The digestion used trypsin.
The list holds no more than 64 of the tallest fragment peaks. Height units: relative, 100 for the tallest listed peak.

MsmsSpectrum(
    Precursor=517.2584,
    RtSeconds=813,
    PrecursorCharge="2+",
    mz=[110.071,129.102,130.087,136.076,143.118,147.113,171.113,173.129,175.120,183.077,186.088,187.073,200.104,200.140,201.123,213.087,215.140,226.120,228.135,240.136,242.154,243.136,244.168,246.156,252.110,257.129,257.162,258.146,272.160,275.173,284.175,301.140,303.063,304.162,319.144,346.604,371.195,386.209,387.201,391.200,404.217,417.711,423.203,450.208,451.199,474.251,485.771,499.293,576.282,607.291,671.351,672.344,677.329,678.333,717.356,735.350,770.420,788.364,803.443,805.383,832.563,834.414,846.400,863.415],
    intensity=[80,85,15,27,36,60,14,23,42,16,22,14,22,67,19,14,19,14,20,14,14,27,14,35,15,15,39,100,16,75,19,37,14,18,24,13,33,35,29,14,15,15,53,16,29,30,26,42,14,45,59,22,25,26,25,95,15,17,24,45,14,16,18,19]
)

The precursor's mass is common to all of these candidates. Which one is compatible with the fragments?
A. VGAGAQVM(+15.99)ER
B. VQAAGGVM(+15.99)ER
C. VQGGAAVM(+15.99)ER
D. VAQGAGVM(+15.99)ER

VAQGAGVM(+15.99)ER, labeled D. The counts of b and y ions that match are 5 for A, 6 for B, 4 for C and 8 for D.

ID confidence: 99%
Peak assignments:
| m/z | ion |
|---|---|
| 143.12 | a(2) |
| 171.11 | b(2) |
| 175.12 | y(1) |
| 304.16 | y(2) |
| 387.20 | y(3)-CH4SO |
| 423.20 | y(8)-H2O²⁺ |
| 451.20 | y(3) |
| 607.29 | y(5) |
| 671.35 | y(7)-CH4SO |
| 678.33 | y(6) |
| 735.35 | y(7) |
| 863.42 | y(8) |